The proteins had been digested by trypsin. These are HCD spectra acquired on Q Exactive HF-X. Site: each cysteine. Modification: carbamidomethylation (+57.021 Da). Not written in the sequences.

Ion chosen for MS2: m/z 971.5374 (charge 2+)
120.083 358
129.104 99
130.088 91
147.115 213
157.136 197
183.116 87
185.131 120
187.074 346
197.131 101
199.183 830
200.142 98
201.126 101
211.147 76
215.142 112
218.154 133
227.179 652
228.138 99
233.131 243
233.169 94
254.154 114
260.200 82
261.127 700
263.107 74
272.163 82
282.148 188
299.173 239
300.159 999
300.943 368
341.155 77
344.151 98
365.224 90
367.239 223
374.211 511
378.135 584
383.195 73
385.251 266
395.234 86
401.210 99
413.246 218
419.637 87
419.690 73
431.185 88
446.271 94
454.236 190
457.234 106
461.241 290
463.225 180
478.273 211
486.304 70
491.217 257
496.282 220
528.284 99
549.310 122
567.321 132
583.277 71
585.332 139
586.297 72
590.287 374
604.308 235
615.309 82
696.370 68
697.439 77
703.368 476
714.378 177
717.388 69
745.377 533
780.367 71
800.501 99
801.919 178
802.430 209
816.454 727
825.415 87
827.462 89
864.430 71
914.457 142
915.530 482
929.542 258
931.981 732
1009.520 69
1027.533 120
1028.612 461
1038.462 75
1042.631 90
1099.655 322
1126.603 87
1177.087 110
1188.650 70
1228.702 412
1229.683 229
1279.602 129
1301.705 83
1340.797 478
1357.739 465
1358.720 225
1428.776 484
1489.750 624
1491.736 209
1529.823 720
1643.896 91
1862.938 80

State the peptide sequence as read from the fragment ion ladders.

Precursor m/z = 971.5374, charge = 2+, neutral mass = 1941.060 Da.

With water plus a proton (19.018) as the starting point, the y ladder from the C-terminus reads:
y1 147.115: +128.097 = K
y2 218.154: +71.039 = A
y4 461.241: +243.087 = a mass that would fit D + Q, or E + N, or G + W
y5 590.287: +129.046 = E
y6 703.368: +113.081 = L/I
y7 816.454: +113.086 = L/I
y8 915.530: +99.076 = V
y9 1028.612: +113.082 = L/I
y10 1099.655: +71.043 = A
y11 1228.702: +129.047 = E
y12 1357.739: +129.037 = E
y13 1428.776: +71.037 = A
y14 1529.823: +101.047 = T
What is left from the last y ion to MH+: 412.24 = an unresolved gap

Here is the b series, read from the N-terminus and starting from a proton (1.007):
b(n) 187.074: +186.067 = a mass that would fit W, or A + D, or E + G
b(n) 300.159: +113.085 = L/I
b(n) 413.246: +113.087 = L/I
b(n) 585.332: +172.086 = a mass that would fit A + T
b(n) 714.378: +129.046 = E
b(n) 914.457: +200.079 = a mass that would fit A + E
b(n) 1027.533: +113.076 = L/I
b(n) 1126.603: +99.070 = V

So far the sequence reads {186.067}LLTAEEALVLLE{243.087}AK, with masses in place of the unread parts. Read L as L or I.

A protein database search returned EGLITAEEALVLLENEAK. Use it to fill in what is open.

The gap of 186.067 is EG, calculated 186.064.
The gap of 243.087 is NE, calculated 243.086.
Peptide mass: 1941.031 Da (calculated).

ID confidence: secure
Fragment matches:
- 147.115: y1+
- 218.154: y2+
- 461.241: y4+
- 590.287: y5+
- 703.368: y6+
- 816.454: y7+
- 915.530: y8+
- 1028.612: y9+
- 1099.655: y10+
- 1228.702: y11+
- 1357.739: y12+
- 1428.776: y13+
- 1529.823: y14+
- 187.074: b2+
- 300.159: b3+
- 413.246: b4+
- 585.332: b6+
- 714.378: b7+
- 914.457: b9+
- 1027.533: b10+
- 1126.603: b11+
- 129.104: y1-H2O+
- 130.088: y1-NH3+
- 200.142: y2-H2O+
- 201.126: y2-NH3+
- 282.148: b3-H2O+
- 395.234: b4-H2O+
- 496.282: b5-H2O+
- 567.321: b6-H2O+
- 696.370: b7-H2O+
- 825.415: b8-H2O+
- 1009.520: b10-H2O+
- 272.163: a3+
- 385.251: a4+
- 431.185: int TAEE